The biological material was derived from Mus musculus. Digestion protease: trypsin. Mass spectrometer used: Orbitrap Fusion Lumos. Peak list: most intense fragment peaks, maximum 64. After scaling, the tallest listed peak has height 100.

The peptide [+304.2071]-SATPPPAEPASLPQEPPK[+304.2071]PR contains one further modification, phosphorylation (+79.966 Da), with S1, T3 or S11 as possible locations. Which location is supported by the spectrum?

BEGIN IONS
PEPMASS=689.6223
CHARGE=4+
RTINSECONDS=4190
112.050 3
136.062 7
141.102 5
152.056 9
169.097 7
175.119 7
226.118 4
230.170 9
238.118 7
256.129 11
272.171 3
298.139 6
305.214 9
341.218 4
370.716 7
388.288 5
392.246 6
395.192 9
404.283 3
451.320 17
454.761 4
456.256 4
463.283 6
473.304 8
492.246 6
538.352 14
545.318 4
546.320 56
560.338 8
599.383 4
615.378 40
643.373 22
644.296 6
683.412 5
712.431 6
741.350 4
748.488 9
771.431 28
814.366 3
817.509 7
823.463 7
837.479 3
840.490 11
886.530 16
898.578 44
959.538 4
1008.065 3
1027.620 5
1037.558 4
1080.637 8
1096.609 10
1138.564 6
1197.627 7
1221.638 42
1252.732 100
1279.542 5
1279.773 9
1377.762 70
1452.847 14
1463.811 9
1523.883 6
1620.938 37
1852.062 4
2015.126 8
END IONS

Looking at b1 at 392.246 and b2 at 463.283, the match is with T3, not with S1. A modification at T3 accounts for y10 at 1452.847, y12 at 1620.938 and y16 at 2015.126, whereas one at S11 does not. The position is T3, as in [+304.2071]-SAT[+79.9663]PPPAEPASLPQEPPK[+304.2071]PR.

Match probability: 99%
Fragment annotation: 141.102 = internal PA-CO, 169.097 = internal PA, 175.119 = y1, 226.118 = internal PQ, 238.118 = internal PAS-H2O, 256.129 = internal PAS, 272.171 = y2, 298.139 = internal PAE, 305.214 = whole tag, 392.246 = b1, 395.192 = internal PPAE, 463.283 = b2, 492.246 = internal PPPAE, 546.320 = b3-H3PO4, 643.373 = b4-H3PO4, 644.296 = b3, 683.412 = y9++, 741.350 = b4, 837.479 = b6-H3PO4, 898.578 = y5, 959.538 = y15++, 1008.065 = y16++, 1027.620 = y6, 1037.558 = b8-H3PO4, 1252.732 = y8, 1452.847 = y10, 1523.883 = y11, 1620.938 = y12, 2015.126 = y16